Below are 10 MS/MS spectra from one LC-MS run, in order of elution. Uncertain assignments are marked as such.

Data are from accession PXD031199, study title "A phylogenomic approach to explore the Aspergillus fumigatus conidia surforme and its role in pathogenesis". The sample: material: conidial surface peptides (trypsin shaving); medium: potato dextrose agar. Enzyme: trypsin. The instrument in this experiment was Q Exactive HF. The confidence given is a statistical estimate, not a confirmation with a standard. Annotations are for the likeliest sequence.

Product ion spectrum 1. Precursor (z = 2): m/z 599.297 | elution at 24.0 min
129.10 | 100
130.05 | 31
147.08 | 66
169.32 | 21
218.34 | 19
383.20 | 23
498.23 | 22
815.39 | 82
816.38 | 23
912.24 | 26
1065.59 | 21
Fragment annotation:
mz,ion
147.08,y1 +Q
383.20,y3 +HV
498.23,y4 +D
815.39,b8
130.05,y1-17
Proposed peptide: KGDATNLDHVQ, 0.90
Modifications: none | Calculated mass: 1196.5786 Da | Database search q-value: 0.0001

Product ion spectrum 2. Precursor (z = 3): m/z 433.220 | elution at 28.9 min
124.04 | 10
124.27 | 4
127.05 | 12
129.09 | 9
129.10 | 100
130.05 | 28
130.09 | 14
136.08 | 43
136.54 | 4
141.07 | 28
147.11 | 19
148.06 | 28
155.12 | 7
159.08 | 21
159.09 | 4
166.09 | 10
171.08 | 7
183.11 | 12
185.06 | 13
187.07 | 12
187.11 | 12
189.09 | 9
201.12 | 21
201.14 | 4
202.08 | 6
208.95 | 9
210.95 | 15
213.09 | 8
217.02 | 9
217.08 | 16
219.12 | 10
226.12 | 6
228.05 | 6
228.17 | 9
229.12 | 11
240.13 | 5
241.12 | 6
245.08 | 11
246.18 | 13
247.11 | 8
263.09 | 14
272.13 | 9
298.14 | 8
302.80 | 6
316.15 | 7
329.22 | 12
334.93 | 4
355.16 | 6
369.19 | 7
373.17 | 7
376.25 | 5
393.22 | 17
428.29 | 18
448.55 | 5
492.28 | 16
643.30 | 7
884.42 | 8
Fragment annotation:
mz,ion
147.11,y1 +K
246.18,y2 +V
393.22,y3 +M(+15.99)
492.28,y4 +V
884.42,y7 +NDY
187.07,b2 +GE
643.30,b6
129.10,y1-18
130.09,y1-17
228.17,y2-18
329.22,y3-64
428.29,y4-64
159.08,a2
136.08,imm. Y
Proposed peptide: GEVKNDYVM(+15.99)VK, 0.99
Modifications: oxidation on M9 | Calculated mass: 1296.6384 Da | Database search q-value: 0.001

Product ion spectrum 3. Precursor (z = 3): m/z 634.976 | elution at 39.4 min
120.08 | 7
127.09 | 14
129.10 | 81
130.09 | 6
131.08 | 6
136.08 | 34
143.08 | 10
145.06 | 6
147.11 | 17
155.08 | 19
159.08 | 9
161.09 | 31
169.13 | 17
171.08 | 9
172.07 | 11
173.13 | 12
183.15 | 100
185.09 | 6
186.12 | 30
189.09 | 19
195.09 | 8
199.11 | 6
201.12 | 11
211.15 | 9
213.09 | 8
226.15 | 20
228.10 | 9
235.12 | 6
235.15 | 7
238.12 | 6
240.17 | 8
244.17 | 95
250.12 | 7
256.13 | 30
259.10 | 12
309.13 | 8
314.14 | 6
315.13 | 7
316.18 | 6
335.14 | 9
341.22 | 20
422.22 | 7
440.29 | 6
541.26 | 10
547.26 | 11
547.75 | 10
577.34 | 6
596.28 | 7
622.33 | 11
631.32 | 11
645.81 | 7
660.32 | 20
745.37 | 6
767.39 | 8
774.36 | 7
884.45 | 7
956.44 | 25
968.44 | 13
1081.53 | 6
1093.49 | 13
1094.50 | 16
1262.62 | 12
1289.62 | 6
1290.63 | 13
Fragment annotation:
mz,ion
660.32,y6
774.36,y7 +N
968.44,y9 +GH
1081.53,y10 +I
541.26,y10(2+)
189.09,b2 +TS
171.08,b2-18
228.10,b3-18
161.09,a2
136.08,imm. Y
Proposed peptide: TSGNYVTVIGHNPEEGKT, 0.85
Modifications: none | Calculated mass: 1901.9119 Da | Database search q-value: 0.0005

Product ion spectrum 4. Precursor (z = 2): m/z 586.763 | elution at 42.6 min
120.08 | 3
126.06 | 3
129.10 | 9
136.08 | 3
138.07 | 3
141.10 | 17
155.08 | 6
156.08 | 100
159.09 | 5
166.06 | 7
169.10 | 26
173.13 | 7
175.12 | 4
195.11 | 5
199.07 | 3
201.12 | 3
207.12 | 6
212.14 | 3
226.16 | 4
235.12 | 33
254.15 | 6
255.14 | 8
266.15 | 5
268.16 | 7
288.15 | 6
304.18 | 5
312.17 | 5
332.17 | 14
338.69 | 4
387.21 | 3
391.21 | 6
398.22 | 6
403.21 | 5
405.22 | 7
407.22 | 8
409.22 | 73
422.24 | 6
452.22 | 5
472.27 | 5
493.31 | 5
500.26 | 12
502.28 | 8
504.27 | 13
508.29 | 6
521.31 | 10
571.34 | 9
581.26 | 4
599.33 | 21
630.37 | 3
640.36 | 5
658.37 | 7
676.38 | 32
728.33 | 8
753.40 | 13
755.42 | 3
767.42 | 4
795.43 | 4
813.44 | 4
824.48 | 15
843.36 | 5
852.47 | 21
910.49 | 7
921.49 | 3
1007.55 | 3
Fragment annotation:
mz,ion
175.12,y1 +R
452.22,y3 +YN
581.26,y4 +E
728.33,y5 +F
843.36,y6 +D
199.07,b2-18
120.08,imm. F
136.08,imm. Y
Proposed peptide: ESLDFEYNR, 0.85
Modifications: none | Calculated mass: 1171.5146 Da | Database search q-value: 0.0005

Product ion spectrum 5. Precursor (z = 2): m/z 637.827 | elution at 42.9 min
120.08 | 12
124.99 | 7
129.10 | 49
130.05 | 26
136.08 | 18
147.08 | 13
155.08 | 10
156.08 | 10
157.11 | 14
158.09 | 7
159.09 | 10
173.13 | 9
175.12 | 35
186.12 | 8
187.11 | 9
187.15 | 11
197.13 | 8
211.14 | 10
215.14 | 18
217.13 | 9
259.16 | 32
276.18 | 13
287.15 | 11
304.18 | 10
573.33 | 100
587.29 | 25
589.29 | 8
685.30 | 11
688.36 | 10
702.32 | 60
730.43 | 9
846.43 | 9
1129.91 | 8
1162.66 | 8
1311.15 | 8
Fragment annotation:
mz,ion
175.12,y1 +R
573.33,y5
688.36,y6 +D
304.18,b2 +RF
587.29,b5 +PAD
702.32,b6 +D
157.11,y1-18
158.09,y1-17
287.15,b2-17
685.30,b6-17
276.18,a2
187.15,int LT-28
197.13,int LT-18
211.14,int PL
215.14,int LT
120.08,imm. F
Proposed peptide: RFPADDPLTSR, 0.80

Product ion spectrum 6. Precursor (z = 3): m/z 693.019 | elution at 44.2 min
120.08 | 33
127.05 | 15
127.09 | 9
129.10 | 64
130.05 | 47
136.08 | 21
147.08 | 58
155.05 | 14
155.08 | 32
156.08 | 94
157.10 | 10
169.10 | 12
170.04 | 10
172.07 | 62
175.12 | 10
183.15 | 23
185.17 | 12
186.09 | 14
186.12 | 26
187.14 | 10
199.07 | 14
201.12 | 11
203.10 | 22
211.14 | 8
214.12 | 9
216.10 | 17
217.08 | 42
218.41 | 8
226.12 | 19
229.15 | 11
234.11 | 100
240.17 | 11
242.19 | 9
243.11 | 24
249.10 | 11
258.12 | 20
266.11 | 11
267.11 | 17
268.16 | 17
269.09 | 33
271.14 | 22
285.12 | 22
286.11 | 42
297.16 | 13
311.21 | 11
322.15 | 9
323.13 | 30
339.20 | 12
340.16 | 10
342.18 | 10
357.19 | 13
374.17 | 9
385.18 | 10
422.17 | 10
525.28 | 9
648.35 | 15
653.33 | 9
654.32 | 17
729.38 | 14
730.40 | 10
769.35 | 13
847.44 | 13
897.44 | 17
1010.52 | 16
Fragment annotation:
mz,ion
156.08,y1 +H
285.12,y2 +E
654.32,y6
769.35,y7 +D
897.44,y8 +K
1010.52,y9 +L
172.07,b2 +GN
286.11,b3 +N
385.18,b4 +V
847.44,b18(2+)
267.11,y2-18
155.05,b2-17
269.09,b3-17
258.12,a3
357.19,a4
243.11,int ANG
271.14,int NGV
342.18,int VANG
Proposed peptide: GNNVANGVANGVLKDGVNVEH, 0.99
Modifications: none | Calculated mass: 2076.0348 Da | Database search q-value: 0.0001

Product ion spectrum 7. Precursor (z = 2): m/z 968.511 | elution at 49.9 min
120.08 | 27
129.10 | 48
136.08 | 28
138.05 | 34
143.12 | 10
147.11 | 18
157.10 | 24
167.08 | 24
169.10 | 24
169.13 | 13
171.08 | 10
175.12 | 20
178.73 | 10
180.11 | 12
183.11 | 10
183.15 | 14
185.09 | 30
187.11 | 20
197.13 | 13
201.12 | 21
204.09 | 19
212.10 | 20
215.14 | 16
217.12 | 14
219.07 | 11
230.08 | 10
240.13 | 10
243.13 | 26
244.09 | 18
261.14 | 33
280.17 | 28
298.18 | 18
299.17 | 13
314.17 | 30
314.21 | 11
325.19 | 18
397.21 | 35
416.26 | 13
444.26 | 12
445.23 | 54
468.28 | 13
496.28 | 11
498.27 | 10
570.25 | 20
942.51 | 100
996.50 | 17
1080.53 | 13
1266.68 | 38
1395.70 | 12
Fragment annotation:
mz,ion
175.12,y1 +R
416.26,y4 +AGL
942.51,y10
1266.68,y13 +PNI
1395.70,y14 +E
243.13,b2 +IE
314.17,b3 +A
215.14,a2
212.10,int PGG
299.17,int ALN
325.19,int PNI
Proposed peptide: IEALNEPNIPGGVSEAGLR, 0.90
Modifications: none | Calculated mass: 1935.0062 Da | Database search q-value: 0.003

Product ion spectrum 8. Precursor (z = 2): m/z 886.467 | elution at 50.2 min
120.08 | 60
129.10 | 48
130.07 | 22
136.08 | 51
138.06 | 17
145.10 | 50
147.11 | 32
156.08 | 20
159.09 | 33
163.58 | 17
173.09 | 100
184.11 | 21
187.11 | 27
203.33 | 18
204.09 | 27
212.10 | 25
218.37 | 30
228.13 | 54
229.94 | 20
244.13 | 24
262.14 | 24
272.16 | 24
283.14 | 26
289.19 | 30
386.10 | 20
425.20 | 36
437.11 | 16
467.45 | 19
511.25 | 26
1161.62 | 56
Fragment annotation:
mz,ion
147.11,y1 +K
262.14,y2 +D
425.20,y3 +Y
1161.62,y10
173.09,b2 +TA
272.16,b3 +V
129.10,y1-18
244.13,y2-18
145.10,a2
184.11,int PN-28
212.10,int PN
228.13,int VQ
283.14,int PGQ
511.25,int PGQLD
136.08,imm. Y
Proposed peptide: TAVQPNPGQLDIIYDK, 0.90
Modifications: none | Calculated mass: 1770.9152 Da | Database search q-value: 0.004

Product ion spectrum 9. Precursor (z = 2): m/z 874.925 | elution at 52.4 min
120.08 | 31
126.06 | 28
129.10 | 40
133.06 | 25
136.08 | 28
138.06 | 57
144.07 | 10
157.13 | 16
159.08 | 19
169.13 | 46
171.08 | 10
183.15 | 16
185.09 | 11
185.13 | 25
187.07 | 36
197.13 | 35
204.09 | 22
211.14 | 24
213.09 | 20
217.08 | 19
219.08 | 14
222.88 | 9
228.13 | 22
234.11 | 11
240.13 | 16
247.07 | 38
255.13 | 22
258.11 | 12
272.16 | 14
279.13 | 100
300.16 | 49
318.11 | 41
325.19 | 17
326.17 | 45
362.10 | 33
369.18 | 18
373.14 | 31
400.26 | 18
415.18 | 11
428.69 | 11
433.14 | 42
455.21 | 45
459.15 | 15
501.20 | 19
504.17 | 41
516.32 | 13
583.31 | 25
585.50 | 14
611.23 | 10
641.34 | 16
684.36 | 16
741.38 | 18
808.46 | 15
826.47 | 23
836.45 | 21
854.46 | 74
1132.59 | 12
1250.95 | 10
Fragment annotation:
mz,ion
279.13,y2 +PY
1132.59,y10
187.07,b2 +AD
318.11,b3 +M
433.14,b4 +D
504.17,b5 +A
159.08,a2
272.16,int TGL
300.16,int DAL
326.17,int PVE
362.10,int DMD
400.26,int KTGL
455.21,int PVEE
583.31,int PVEEK
684.36,int PVEEKT
136.08,imm. Y
Proposed peptide: ADMDALPVEEKTGLPY, 0.75

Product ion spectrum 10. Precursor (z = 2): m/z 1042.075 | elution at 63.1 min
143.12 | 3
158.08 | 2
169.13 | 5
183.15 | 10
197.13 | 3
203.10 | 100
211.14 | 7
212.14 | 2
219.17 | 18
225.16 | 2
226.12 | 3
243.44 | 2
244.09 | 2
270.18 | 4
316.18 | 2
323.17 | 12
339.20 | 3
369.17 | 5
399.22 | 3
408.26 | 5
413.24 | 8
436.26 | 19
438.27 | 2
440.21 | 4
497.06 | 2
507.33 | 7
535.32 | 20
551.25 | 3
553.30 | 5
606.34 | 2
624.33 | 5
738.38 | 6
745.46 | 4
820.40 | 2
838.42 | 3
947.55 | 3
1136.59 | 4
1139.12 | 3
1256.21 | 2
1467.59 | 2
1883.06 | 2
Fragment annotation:
mz,ion
203.10,y2 +PS
316.18,y3 +L
413.24,y4 +P
947.55,y9
270.18,b3 +GLV
399.22,b4 +E
838.42,b9
1136.59,b12 +LAN
820.40,b9-18
143.12,a2
169.13,int PV-28
183.15,int PL-28
197.13,int PV
211.14,int PL
226.12,int PQ
244.09,int GDA
323.17,int PPQ
339.20,int PQL
369.17,int PVGD
436.26,int PPQL
438.27,int PQLV
440.21,int PVGDA
535.32,int PPQLV
Proposed peptide: GLVEPVGDALANPPQLVPLPS, 0.90
Modifications: none | Calculated mass: 2082.1361 Da | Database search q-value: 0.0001